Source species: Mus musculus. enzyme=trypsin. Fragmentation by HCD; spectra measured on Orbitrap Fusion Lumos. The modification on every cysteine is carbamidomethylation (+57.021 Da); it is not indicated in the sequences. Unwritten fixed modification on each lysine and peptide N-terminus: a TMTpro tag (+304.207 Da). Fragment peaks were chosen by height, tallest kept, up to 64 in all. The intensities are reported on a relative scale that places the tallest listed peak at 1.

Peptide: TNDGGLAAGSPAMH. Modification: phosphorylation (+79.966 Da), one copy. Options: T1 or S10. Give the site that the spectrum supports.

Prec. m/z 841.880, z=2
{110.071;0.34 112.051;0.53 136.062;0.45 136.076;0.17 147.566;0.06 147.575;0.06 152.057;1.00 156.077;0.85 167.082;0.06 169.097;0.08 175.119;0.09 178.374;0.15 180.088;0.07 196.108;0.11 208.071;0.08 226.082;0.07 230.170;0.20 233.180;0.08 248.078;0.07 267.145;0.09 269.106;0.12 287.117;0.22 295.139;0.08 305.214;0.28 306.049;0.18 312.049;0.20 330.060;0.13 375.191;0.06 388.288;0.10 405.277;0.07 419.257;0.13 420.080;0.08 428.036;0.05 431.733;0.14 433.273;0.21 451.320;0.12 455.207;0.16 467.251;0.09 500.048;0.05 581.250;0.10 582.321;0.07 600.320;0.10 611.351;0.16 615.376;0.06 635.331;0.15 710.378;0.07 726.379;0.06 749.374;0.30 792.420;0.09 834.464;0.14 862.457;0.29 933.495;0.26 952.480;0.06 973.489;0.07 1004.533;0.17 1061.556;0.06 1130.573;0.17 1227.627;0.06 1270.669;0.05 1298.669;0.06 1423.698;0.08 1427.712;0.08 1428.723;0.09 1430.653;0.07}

The site is S10, that is, TNDGGLAAGS[Phospho]PAMH. ion(s): b5 at 749.374, b6 at 862.457 and b7 at 933.495 | fits: S10 | does not fit: T1.

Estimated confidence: 99%
Identified fragments: y1 at 156.077 | y2 at 287.117 | y4 at 455.207 | b3 at 635.331 | b5 at 749.374 | b6 at 862.457 | b7 at 933.495 | b8 at 1004.533 | b9 at 1061.556 | y2-H2O at 269.106 | y6-H3PO4 at 581.250 | b10-H3PO4 at 1130.573 | b11-H3PO4 at 1227.627 | b12-H3PO4 at 1298.669 | a6 at 834.464 | imm(H) at 110.071 | tag ion at 305.214